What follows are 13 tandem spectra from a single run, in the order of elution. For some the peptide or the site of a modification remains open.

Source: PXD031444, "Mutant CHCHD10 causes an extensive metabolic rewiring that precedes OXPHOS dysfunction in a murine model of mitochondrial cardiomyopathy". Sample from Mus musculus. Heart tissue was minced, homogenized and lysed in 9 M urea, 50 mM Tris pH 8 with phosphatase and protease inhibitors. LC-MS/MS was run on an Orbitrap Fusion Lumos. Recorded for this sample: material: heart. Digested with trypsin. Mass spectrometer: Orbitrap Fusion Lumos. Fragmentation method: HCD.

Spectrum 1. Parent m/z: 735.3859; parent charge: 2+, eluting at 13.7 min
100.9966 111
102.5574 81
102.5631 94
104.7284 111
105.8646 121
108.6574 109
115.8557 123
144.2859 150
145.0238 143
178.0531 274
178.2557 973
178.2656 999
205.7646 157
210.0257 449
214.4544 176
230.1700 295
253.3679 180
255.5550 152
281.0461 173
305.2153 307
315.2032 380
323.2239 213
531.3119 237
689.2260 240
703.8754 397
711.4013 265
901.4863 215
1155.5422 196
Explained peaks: none
Likeliest peptide: no reliable match

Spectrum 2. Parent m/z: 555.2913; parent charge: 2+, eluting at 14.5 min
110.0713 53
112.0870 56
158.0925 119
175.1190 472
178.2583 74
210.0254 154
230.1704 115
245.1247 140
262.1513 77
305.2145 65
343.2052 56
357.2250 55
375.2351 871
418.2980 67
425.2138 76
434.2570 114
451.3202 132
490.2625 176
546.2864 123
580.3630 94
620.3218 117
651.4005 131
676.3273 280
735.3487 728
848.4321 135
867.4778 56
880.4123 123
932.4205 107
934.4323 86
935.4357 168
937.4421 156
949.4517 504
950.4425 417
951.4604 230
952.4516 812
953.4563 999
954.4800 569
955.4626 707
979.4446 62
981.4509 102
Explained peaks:
- imm R-NH3, 112.0870
- y(1)-NH3, 158.0925
- y(1), 175.1190
- y(2)-NH3, 245.1247
- y(2), 262.1513
- intact tag, 305.2145
- y(3)-H2O, 357.2250
- y(3), 375.2351
- b(1), 434.2570
- y(4), 490.2625
- precursor-H2O 2+, 546.2864
- b(3), 620.3218
- y(6), 676.3273
- b(4), 735.3487
- b(5), 848.4321
Likeliest peptide: (tmtpro)-EGEDLSR (high, 85%); or none of these (very low, 15%)
Mass error: -0.4 ppm

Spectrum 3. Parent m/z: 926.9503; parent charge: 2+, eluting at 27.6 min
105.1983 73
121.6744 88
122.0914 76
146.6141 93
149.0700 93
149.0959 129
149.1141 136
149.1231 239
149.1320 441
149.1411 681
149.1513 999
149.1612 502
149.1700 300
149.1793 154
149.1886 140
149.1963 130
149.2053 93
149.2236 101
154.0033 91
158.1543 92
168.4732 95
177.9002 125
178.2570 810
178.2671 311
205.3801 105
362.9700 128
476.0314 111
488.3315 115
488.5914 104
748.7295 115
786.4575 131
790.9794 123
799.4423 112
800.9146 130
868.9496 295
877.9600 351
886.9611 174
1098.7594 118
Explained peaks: none
Likeliest peptide: no peptide assigned

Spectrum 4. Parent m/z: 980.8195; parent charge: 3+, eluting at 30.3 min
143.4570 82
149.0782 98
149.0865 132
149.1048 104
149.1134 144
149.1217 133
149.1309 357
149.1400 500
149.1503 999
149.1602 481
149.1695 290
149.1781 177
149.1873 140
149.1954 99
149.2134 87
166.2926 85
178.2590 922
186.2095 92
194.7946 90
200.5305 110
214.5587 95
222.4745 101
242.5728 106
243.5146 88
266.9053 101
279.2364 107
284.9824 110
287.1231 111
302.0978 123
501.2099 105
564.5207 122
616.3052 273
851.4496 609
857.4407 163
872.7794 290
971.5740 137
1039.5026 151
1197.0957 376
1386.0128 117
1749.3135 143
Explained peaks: none
Likeliest peptide: not identified

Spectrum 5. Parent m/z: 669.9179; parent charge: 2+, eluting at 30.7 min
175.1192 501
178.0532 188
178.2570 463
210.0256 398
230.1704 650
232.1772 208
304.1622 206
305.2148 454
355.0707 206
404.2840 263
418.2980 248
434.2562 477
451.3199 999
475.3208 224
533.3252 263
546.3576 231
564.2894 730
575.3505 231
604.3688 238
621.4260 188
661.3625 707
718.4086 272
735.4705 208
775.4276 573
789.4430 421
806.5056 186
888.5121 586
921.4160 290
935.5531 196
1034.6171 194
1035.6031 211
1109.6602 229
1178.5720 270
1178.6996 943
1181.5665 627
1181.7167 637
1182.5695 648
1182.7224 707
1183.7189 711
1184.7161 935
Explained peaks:
- intact tag, 305.2148
- b(1), 434.2562
- y(1), 451.3199
- b(2), 533.3252
- b(3), 604.3688
- y(3), 621.4260
- b(4), 718.4086
- y(4), 735.4705
- b(5), 789.4430
- y(5), 806.5056
- b(6), 888.5121
Likeliest peptide: (tmtpro)-EVANAVK(tmtpro) (high, 90%)
Mass error: +3.6 ppm

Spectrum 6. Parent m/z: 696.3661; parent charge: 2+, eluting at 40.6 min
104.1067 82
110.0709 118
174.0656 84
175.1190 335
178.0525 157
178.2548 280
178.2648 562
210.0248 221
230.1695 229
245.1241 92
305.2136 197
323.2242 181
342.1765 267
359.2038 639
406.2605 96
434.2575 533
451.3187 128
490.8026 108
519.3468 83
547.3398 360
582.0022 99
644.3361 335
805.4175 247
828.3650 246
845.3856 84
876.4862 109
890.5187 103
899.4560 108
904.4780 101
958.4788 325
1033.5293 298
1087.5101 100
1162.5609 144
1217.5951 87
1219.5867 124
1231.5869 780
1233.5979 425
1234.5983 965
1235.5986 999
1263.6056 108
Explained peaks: none
Likeliest peptide: not identified

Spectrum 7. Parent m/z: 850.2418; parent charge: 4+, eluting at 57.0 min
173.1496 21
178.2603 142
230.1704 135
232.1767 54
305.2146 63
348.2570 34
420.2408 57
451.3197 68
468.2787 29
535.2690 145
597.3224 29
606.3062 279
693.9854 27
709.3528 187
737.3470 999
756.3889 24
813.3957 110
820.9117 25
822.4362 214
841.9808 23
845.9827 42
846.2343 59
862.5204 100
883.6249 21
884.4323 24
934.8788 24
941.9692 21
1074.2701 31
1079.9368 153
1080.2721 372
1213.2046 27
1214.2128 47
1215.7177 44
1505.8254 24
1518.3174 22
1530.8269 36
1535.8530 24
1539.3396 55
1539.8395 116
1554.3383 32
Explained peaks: none
Likeliest peptide: unknown

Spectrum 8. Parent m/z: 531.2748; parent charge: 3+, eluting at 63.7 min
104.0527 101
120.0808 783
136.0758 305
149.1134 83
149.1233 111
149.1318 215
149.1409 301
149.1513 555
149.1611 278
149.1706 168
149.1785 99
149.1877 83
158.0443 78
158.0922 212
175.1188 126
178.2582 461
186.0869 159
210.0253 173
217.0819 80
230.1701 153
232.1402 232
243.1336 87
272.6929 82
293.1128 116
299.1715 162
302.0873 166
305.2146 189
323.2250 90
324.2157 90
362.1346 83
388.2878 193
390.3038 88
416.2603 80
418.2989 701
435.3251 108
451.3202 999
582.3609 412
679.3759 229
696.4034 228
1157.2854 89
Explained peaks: none
Likeliest peptide: unassigned

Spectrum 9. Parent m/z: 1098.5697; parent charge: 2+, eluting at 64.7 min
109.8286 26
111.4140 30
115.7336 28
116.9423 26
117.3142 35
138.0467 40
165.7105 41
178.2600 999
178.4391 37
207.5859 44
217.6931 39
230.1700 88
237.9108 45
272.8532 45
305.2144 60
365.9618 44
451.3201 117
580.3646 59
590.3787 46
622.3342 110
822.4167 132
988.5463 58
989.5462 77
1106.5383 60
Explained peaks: none
Likeliest peptide: unassigned

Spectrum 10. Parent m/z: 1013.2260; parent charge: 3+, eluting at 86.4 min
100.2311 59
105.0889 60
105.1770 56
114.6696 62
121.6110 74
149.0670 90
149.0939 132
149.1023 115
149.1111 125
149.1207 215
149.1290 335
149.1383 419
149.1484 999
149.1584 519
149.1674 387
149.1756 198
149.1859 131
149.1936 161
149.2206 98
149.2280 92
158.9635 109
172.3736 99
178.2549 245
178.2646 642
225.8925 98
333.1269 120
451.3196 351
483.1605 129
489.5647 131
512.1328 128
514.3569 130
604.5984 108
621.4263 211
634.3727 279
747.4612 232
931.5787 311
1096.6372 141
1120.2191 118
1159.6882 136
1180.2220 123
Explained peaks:
- y(1), 451.3196
- y(3), 621.4263
- b(3), 634.3727
- b(4), 747.4612
- b(6), 931.5787
- b(8), 1159.6882
Likeliest peptide: (tmtpro)-TLDLLAVEPGTVNGETENSTAGLK(tmtpro) (high, 85%); or none of these (very low, 15%)
Mass error: +2.8 ppm

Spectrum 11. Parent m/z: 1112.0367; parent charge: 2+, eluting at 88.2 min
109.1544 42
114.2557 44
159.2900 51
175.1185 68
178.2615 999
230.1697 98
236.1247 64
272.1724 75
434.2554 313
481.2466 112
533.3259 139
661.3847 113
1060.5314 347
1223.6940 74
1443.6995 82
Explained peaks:
- y(1), 175.1185
- y(2), 272.1724
- b(1), 434.2554
- b(2), 533.3259
- b(3), 661.3847
- y(8), 1060.5314
Likeliest peptide: (tmtpro)-EVQGNESDLFMSYFPR (high, 90%)
Mass error: -2.3 ppm

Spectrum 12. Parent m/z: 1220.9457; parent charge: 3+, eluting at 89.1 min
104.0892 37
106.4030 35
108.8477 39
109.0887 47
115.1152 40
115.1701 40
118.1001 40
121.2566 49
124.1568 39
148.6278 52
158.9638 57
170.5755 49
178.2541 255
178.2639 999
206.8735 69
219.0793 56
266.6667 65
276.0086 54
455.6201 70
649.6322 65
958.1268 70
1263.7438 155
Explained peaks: none
Likeliest peptide: unidentified

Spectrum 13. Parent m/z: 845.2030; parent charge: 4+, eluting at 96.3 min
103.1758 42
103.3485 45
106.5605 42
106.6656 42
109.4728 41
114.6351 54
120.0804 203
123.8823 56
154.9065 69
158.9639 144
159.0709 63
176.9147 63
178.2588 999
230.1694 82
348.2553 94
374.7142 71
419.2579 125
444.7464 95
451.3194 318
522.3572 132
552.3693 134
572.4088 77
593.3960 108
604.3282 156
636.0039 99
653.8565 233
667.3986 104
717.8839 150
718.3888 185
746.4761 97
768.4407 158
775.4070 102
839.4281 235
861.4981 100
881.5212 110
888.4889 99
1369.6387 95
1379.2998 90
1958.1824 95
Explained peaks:
- imm F, 120.0804
- y(1), 451.3194
- y(2), 552.3693
- b(7) 2+, 604.3282
- b(8) 2+, 653.8565
- y(3), 667.3986
- b(9) 2+, 717.8839
- b(9) 2+ M+1, 718.3888
- y(4), 768.4407
- b(11) 2+, 839.4281
- y(5), 881.5212
Likeliest peptide: (tmtpro)-REEQNFVVQNEINNMSFLITDTK(tmtpro) (high, 90%)
Mass error: +7.3 ppm